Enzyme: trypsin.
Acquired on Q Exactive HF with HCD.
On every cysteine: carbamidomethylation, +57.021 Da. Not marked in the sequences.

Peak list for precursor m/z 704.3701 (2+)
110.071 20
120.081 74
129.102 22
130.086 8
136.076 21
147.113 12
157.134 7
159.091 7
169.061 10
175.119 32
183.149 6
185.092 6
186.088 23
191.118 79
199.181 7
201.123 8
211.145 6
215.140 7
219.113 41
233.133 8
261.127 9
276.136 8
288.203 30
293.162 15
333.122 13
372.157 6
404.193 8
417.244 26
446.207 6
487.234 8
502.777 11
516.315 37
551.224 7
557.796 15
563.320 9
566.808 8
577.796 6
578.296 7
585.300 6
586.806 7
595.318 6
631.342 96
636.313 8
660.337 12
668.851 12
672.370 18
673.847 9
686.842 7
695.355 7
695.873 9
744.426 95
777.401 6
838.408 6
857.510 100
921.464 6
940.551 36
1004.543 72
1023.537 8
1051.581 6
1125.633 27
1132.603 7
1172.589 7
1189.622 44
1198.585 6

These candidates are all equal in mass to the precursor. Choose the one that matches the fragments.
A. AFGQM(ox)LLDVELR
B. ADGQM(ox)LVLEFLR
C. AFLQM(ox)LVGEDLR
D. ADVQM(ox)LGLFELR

The answer is A. Matched b and y ions stand at 19 for A, 4 for B, 6 for C and 4 for D.

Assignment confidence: 99%
Assigned peaks: y1 at 175.119 | y2 at 288.203 | y3 at 417.244 | y4 at 516.315 | y5 at 631.342 | y6 at 744.426 | y7 at 857.510 | y8 at 1004.543 | y8++ at 502.777 | y9 at 1132.603 | y9++ at 566.808 | y10 at 1189.622 | y10++ at 595.318 | y11++ at 668.851 | b2 at 219.113 | b3 at 276.136 | b4 at 404.193 | b5 at 551.224 | b7 at 777.401 | y8-CH4SO at 940.551 | y9-H2O++ at 557.796 | y10-CH4SO at 1125.633 | y10-NH3 at 1172.589 | y10-CH4SO++ at 563.320 | y10-NH3++ at 586.806 | y11-NH3++ at 660.337 | b5-CH4SO at 487.234 | a2 at 191.118 | prec-CH4SO++ at 672.370 | internal GQ at 186.088 | internal M(ox)L-CO at 233.133 | internal M(ox)L at 261.127 | internal GQM(ox) at 333.122 | internal GQM(ox)L at 446.207 | F immonium at 120.081